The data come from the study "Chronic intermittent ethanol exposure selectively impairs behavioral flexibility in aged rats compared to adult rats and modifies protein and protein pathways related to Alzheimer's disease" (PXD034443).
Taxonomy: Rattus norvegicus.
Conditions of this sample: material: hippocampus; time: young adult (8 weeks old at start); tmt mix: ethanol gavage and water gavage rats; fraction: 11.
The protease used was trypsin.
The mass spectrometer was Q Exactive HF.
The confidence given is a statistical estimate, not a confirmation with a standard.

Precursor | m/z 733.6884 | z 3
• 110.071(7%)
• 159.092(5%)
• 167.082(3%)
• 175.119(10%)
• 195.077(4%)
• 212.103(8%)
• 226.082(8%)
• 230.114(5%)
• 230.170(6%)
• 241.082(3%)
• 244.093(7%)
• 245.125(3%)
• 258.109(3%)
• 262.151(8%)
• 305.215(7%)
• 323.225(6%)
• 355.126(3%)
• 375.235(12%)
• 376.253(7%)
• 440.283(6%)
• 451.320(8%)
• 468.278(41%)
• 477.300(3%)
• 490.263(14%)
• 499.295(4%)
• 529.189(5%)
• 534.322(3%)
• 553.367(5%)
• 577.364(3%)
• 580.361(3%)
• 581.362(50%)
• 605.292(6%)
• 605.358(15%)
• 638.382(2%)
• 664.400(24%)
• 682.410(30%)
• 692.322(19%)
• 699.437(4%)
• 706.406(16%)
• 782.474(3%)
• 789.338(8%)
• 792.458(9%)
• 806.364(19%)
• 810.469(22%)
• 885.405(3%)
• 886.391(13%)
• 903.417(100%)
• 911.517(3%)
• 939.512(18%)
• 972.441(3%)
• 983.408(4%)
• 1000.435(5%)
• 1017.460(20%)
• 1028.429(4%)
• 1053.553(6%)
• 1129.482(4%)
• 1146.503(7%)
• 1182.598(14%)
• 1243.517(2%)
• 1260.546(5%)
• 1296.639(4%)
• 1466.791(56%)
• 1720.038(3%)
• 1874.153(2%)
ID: [TMTpro]-YITQENENPNSDDISR (confidence 99%)
Elemental formula: C85[13C]7H144N24[15N]2O36; Explained intensity: 75%; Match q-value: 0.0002; Observed mass: 2198.043 Da; Order not shown by the fragments: none
Explained peaks:
y1: 175.12
int(NP): 212.10
int(EN-H2O): 226.08
int(TQ): 230.11
int(EN): 244.09
y2-NH3: 245.13
int(QE): 258.11
y2: 262.15
cleaved tag: 305.22
y3: 375.24
a1: 440.28
b1: 468.28
y4: 490.26
int(PNSDD): 529.19
a2: 553.37
b2: 581.36
y5: 605.29
b3-H2O: 664.40
b3: 682.41
y6: 692.32
a4: 782.47
y7-NH3: 789.34
b4-H2O: 792.46
y7: 806.36
b4: 810.47
y8-H2O: 885.41
y8-NH3: 886.39
y8: 903.42
a5: 911.52
b5: 939.51
y9-NH3: 1000.44
y9: 1017.46
b6: 1053.55
y10-NH3: 1129.48
y10: 1146.50
b7: 1182.60
y11-NH3: 1243.52
y11: 1260.55
b8: 1296.64